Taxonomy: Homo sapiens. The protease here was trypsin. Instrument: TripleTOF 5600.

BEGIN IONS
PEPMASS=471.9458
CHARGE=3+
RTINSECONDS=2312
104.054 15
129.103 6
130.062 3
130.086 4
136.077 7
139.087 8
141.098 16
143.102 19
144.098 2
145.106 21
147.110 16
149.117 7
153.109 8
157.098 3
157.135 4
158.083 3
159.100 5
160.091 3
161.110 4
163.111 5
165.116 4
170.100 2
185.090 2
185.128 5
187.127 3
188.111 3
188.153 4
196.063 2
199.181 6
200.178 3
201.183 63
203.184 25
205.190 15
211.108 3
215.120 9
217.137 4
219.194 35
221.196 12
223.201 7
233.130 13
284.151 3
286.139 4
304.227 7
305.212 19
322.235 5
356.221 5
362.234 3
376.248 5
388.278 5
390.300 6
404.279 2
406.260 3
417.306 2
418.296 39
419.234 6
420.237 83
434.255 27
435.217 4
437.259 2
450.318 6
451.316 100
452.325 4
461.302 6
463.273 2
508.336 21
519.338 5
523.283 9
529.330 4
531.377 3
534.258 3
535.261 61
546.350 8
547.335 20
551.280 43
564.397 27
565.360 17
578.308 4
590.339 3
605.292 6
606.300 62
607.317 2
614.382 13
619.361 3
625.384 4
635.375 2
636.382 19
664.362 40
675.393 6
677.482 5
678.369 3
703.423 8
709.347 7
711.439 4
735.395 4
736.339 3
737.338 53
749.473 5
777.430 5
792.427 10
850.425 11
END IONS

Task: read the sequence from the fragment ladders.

Converting the precursor at m/z 471.9458 (3+) to neutral mass gives 1412.816 Da.

Stepping through the y ions from the C-terminus, beginning from water plus a proton (19.018):
y1 451.316: +432.298 = K(+304.21)
y2 564.397: +113.081 = L/I
y3 677.482: +113.085 = L/I
Last y ion to whole peptide (MH+): 736.34 = a stretch that the mass alone does not identify

b ladder as read from the N-terminus, with a proton (1.007) as the base:
b1 420.237: +419.230 = D with the terminal +304.21
b2 535.261: +115.024 = D
b3 606.300: +71.039 = A
b4 737.338: +131.038 = M
b5 850.425: +113.087 = L/I
From the final b ion to the whole peptide (MH+ minus water): 545.39 = a gap (could be K(+304.21) + L/I, in either order)

The match is the peptide [iTRAQ8plex]-DDAMLLK[iTRAQ8plex]. Its calculated mass is 1412.816 Da. The steps do not tell L from I, so the letters chosen there are not shown by the ladders.

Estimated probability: 99%
What each peak is:
  451.32 y1
  564.40 y2
  677.48 y3
  420.24 b1
  535.26 b2
  606.30 b3
  737.34 b4
  850.43 b5
  578.31 a3
  709.35 a4
  104.05 imm. M
  305.21 intact tag